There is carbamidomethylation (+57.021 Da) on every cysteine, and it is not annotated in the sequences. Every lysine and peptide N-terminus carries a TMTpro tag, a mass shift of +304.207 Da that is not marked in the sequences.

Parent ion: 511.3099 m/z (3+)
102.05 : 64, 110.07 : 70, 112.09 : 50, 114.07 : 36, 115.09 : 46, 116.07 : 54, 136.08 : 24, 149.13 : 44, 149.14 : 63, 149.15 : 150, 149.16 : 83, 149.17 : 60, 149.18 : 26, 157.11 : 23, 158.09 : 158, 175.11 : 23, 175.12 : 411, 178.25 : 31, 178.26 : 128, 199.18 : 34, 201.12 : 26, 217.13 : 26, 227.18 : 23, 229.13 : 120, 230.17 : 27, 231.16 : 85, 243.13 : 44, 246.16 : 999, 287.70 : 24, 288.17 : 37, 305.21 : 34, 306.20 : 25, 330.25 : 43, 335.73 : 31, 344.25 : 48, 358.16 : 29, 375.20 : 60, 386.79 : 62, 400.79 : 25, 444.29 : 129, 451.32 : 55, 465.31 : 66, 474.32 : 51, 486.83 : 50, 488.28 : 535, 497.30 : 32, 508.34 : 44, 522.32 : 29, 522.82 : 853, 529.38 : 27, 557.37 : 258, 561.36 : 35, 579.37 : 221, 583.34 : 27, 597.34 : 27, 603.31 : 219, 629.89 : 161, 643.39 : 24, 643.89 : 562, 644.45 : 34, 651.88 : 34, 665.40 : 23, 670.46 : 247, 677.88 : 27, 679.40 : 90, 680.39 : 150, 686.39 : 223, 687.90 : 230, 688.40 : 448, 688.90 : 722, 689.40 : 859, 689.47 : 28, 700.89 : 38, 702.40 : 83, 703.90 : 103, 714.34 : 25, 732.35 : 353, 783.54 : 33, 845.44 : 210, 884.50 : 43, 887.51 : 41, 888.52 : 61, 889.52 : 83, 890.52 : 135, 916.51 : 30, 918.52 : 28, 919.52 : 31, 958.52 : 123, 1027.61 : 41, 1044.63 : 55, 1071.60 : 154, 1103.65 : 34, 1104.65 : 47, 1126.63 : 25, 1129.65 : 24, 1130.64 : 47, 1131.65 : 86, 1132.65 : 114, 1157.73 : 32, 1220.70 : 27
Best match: RLLIEDLEAR
Confidence: firm
Next best: none found
Elemental formula: C61[13C]7H119N17[15N]2O20; Monoisotopic mass: 1530.9054 Da; Precursor mass error: +1.6 ppm; Cleavages seen: 9 of 9; Protein match: NADH dehydrogenase [ubiquinone] 1 alpha subcomplex subunit 13 (Ndufa13, Q9ERS2); Residues: 59-68
Assigned peaks: 102.05: Imm-E, 112.09: Imm-R-17, 157.11: y1-18, 158.09: y1-17, 175.12: y1, 199.18: internal LL-28, 227.18: internal LL, 229.13: y2-17, 231.16: b1^2, 243.13: internal IE, 246.16: y2, 287.70: b2^2, 305.21: whole tag, 335.73: b3-17^2, 344.25: b3^2, 358.16: internal IED, 375.20: y3, 400.79: b4^2, 465.31: b5^2, 488.28: y4, 522.82: b6^2, 557.37: b2-17, 579.37: b7^2, 603.31: y5, 643.89: b8^2, 670.46: b3-17, 679.40: b9^2, 714.34: y6-18, 732.35: y6, 783.54: b4-17, 845.44: y7, 958.52: y8, 1027.61: b6-17, 1044.63: b6, 1071.60: y9, 1157.73: b7

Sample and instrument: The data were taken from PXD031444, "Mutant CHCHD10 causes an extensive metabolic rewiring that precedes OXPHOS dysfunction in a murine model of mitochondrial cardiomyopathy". Source species: Mus musculus. Experimental condition: material: heart. Proteolytic enzyme: trypsin. Instrument: Orbitrap Fusion Lumos; fragmentation: HCD.